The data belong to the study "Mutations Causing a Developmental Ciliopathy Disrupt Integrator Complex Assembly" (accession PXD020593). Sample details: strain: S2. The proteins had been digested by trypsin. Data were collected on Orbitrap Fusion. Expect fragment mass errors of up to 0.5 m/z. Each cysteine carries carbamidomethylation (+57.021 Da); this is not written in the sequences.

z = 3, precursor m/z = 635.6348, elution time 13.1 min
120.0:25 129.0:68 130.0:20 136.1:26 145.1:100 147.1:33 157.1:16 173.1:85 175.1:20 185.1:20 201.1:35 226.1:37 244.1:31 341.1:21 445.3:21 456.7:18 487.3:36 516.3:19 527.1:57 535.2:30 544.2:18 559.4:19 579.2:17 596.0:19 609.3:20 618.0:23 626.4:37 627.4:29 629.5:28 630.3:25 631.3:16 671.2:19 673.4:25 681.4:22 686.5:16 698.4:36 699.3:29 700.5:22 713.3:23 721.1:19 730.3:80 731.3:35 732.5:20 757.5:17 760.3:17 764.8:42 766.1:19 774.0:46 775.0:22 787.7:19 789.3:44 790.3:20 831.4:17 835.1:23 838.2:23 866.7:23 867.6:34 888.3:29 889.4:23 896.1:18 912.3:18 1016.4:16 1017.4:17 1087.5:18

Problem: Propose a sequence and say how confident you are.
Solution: TAADSPQM[Oxidation]AQVYVHNTR
How sure: almost certain
Other contenders: none close

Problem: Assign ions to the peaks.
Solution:
y1 175.1
y4 527.1
y5 626.4
y6 789.3
y7 888.3
y8 1016.4
y9 1087.5
y9^2+ 544.2
y10^2+ 618.0
y12^2+ 730.3
y12^3+ 487.3
y13^2+ 774.0
y14^2+ 831.4
y15^2+ 866.7
b2 173.1
b3 244.1
b7 671.2
b9^2+ 445.3
b10 1017.4
b3-H2O 226.1
b4-H2O 341.1
a2 145.1
immonium Y 136.1
y6 isotope 790.3

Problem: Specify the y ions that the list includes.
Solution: y1, y4, y5, y6, y7, y8, y9, y10, y12, y13, y14 and y15.

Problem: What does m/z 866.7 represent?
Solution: At m/z 866.7 the ion is y15^2+, which denotes the last 15 residues (ADSPQMAQVYVHNTR), charge 2+.